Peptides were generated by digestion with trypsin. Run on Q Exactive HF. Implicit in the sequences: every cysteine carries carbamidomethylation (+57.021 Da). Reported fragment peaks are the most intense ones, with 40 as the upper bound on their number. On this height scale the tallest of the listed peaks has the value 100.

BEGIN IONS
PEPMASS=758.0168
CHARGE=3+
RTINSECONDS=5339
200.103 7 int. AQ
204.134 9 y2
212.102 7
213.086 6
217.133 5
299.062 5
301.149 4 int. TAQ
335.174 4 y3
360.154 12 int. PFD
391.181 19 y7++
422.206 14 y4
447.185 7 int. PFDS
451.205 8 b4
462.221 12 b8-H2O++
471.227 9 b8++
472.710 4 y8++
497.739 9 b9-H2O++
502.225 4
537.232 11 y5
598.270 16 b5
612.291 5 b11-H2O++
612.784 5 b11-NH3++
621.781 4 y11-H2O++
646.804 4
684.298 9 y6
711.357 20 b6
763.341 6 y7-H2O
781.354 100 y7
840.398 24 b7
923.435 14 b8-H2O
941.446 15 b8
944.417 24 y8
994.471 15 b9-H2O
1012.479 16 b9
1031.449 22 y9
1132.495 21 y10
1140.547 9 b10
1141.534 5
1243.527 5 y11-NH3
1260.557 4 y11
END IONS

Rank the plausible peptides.
NAQHFIETAQTSYPFDSMGK
Match confidence: 0.99

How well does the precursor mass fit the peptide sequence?
The mass error is +0.9 ppm, as the calculated m/z is 758.0162.

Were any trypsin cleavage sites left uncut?
None.

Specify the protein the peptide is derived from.
Manganese (Mn) catalase (BATR1942_04810, A0ABM5LVJ7), residues 107 to 126.

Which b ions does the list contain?
b4, b5, b6, b7, b8, b9 and b10.